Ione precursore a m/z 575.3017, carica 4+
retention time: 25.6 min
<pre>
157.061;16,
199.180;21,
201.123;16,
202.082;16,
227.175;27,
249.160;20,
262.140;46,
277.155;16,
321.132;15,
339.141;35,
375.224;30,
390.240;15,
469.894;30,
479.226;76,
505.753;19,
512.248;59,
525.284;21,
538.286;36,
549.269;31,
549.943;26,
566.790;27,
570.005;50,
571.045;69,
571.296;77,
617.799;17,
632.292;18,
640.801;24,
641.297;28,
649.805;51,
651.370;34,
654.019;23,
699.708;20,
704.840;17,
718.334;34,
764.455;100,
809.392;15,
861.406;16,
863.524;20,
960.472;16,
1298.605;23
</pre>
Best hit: SNHVSRTEVSSNHVLIYLDK - 0.99
Formula: C99H160N30O33
Monoisotopic mass: 2297.1764 Da
Explained intensity: 79%
Bonds covered: 11 of 19
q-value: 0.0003
Precursor neutral mass: 2297.178 Da
Fragment ions: y2+ +DK (262.140) | y3+ +L (375.224) | y4+ +Y (538.286) | y5+ +I (651.370) | y6+ +L (764.455) | y7+ +V (863.524) | y17+++ (654.019) | y18+++ +H (699.708) | b2+ +SN (202.082) | b3+ +H (339.141) | b9++ (505.753) | b10++ +S (549.269) | b12+ +SN (1298.605) | b12++ (649.805) | b13++ +H (718.334) | b13+++ (479.226) | b14+++ +V (512.248) | b15+++ +L (549.943) | b3-H2O+ (321.132) | b12-H2O++ (640.801) | b12-NH3++ (641.297) | precursor-NH3++++ (571.045) | LI-CO internal (199.180) | LI internal (227.175) | IY-CO internal (249.160) | IY internal (277.155) | LIY internal (390.240) | precursor-NH3++++ isotope (571.296)

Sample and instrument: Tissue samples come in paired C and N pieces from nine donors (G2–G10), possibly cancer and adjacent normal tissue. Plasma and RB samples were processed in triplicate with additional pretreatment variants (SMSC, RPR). The sample: material: plasma. Cleavage enzyme: trypsin. The method of fragmentation was HCD.